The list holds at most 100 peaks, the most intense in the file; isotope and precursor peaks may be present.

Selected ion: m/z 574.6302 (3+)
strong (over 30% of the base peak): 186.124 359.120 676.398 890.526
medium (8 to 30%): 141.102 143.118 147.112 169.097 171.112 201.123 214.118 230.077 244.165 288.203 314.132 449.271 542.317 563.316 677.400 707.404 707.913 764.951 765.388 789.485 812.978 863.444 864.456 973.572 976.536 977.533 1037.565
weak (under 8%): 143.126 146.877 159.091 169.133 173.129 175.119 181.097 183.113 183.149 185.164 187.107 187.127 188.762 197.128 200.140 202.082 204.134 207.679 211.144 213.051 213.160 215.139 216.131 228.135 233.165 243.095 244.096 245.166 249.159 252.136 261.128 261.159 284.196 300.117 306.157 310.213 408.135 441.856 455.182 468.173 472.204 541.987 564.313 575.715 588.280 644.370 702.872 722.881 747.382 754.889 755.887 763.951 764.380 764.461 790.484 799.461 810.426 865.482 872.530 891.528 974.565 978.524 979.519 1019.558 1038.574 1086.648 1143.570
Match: NVNDELM[Oxidation]TLLNSSKK - secure
Formula: C71H124N20O27S; Mass error: +1.3 ppm; Matched intensity: 40%; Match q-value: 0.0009; Taxon: Bdellovibrio bacteriovorus; Residues whose order the peaks leave open: N1-V2, N3-L6, S12-K14
Peak labels:
147.112,y1
449.271,y4
563.316,y5
676.398,y6
789.485,y7
890.526,y8
1037.565,y9
754.889,y13++
214.118,b2
216.131,y4-H2O++
973.572,y9-CH4SO
1019.558,y9-H2O
1086.648,y10-CH4SO
722.881,y13-CH4SO++
186.124,a2
359.120,int NDE
472.204,int NDEL
187.127,a2 isotope
677.400,y6 isotope
790.484,y7 isotope
891.528,y8 isotope
1038.574,y9 isotope
Another precursor seems to contribute: AVLVDEYLPK/2 at m/z 573.82, with b2 171.112, y2 244.165, b3 284.196, y6 764.380, y7 863.444, y8 976.536

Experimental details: Recorded for this sample: organism: Bdellovibrio bacteriovorus; material: cells; extract: whole cell extract; method: Q Exactive, HCD, 120 min gradient. Peptides were produced with trypsin as the protease. Fragmentation = HCD.